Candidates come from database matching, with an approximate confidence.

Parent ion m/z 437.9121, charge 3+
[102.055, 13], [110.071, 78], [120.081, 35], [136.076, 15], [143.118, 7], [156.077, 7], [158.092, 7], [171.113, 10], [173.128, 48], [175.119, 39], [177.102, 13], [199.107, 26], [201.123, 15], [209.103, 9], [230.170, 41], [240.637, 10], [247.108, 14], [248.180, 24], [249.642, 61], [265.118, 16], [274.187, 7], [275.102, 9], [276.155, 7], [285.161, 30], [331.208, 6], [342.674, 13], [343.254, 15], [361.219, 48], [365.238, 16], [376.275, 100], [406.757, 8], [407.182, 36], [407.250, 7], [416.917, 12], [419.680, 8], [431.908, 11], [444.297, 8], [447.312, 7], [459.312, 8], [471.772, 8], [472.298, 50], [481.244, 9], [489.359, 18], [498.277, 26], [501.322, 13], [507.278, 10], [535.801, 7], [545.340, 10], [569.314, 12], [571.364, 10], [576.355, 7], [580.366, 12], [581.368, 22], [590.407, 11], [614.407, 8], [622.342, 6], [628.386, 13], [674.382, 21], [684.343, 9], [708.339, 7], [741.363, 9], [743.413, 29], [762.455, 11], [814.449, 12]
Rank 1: [TMT6plex]-LEVGN[Deamidated]AHSVR, 99%
Mods: a TMT 6/10/11-plex tag on the N-terminus and deamidation on N5
Elemental formula: C53[13C]4H95N16[15N]O18
Theoretical neutral mass: 1310.7146 Da
Peaks accounted for: 110.071: imm. H, 249.642: y4²⁺, 472.298: b2, 361.219: y3, 230.170: whole tag, 175.119: y1, 285.161: y5²⁺, 743.413: b5, 498.277: y4, 343.254: b1, 628.386: b4, 102.055: imm. E, 342.674: y6²⁺, 569.314: y5, 814.449: b6, 431.908: p-H2O³⁺, 571.364: b3, 240.637: y4-H2O²⁺, 209.103: AH internal, 684.343: y6, 741.363: y7, 444.297: a2, 274.187: y2, 276.155: y5-H2O²⁺, 158.092: y1-NH3

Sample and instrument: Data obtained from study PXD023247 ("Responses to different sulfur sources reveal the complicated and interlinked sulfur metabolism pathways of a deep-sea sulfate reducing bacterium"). Sample from Oceanidesulfovibrio marinus. The sample: run type: fraction series; strain: CS1; material: cells. Peptides were produced with trypsin as the protease. Acquisition: HCD on Q Exactive Plus.